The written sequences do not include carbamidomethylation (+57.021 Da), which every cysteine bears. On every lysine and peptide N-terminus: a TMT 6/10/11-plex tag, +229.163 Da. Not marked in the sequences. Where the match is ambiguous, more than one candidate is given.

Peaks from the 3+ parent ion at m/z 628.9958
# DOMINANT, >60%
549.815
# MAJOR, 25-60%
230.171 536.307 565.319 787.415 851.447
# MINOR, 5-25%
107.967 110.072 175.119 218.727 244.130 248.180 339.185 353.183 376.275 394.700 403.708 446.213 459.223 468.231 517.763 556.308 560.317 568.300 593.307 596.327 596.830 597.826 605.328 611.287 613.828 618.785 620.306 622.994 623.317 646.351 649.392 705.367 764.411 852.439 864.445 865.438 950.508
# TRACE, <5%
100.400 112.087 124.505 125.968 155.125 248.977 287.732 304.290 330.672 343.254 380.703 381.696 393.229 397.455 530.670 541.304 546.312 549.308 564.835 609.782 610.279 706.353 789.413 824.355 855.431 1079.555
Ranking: {"HSNHTEVSDLCK": "firm"}
Mods: only the fixed ones | Intensity explained: 38% | Bonds covered: 9 of 11 | Measured neutral mass: 1883.966 Da | Stretches of unproven order: H1-N3
Annotated peaks: y5 = 851.447; cleaved tag = 230.171; y2 = 536.307; Imm-H = 110.072; b6 2+ = 468.231; y3 = 649.392; y1 = 376.275; b6-H2O 2+ = 459.223; b3 = 568.300; b5-H2O 2+ = 394.700; y6 = 950.508; b5 2+ = 403.708; b9 2+ = 618.785; y4 = 764.411; b4 2+ = 353.183; b7 2+ = 517.763; p-NH3 3+ = 623.317; p-H2O 3+ = 622.994; b4 = 705.367; y7 = 1079.555; b9-NH3 2+ = 610.279; b9-H2O 2+ = 609.782

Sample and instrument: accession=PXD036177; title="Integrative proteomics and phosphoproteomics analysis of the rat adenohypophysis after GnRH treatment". The sample is from Rattus norvegicus. Digestion enzyme: trypsin. Instrument and fragmentation method: Q Exactive HF, HCD.